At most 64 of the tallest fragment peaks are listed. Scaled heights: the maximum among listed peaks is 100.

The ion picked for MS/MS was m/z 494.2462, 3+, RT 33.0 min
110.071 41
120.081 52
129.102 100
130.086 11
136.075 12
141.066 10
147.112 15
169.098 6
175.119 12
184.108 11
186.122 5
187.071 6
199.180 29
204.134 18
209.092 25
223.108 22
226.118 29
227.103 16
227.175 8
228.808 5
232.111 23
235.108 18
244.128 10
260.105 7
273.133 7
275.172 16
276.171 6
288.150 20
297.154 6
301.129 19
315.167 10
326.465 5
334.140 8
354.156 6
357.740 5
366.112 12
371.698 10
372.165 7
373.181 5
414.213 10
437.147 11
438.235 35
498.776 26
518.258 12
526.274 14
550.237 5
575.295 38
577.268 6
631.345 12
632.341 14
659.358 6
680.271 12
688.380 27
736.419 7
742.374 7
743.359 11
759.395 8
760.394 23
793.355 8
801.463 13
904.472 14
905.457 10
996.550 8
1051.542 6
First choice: DKADFCIIHYAGK
Match confidence: 0.99
Mass error: -0.9 ppm
Backbone bonds with an ion: 11 of 12
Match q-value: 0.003
Explained peaks: {"Imm-H": 110.07, "Imm-F": 120.08, "y1-H2O": 129.10, "y1-NH3": 130.09, "Imm-Y": 136.08, "y1": 147.11, "y2-H2O": 186.12, "int AD": 187.07, "int II-CO": 199.18, "y2": 204.13, "b2-H2O": 226.12, "b2-NH3": 227.10, "int II": 227.18, "int YA": 235.11, "b2": 244.13, "int HY-CO": 273.13, "y3": 275.17, "y5 2+": 288.15, "b3-H2O": 297.15, "int HY": 301.13, "b3": 315.17, "int ADF": 334.14, "int DFC": 366.11, "int HYA": 372.17, "int IHY": 414.21, "int ADFC": 437.15, "y4": 438.24, "y9 2+": 526.27, "y5": 575.30, "b5": 577.27, "b6": 680.27, "y6": 688.38, "b7": 793.36, "y7": 801.46, "y8": 904.47, "y9": 1051.54}

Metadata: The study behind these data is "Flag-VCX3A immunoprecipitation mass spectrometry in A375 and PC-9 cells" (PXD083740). Sampled organism(s): Homo sapiens. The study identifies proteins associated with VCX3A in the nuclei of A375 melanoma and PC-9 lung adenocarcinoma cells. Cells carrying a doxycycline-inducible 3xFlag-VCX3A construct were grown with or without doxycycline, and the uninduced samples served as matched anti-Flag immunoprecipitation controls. Nuclear extracts by sequential fractionation, anti-Flag immunoprecipitation with Protein A/G beads, acid elution, trypsin digestion; label-free DDA LC-MS/MS on Q Exactive HF Orbitrap. Conditions of this sample: material: nuclear extract; genotype: doxycycline-inducible 3xFlag-VCX3A; extract: anti-Flag immunoprecipitate. Protease for the digest: trypsin. Spectra were acquired by HCD fragmentation; the instrument was Q Exactive HF.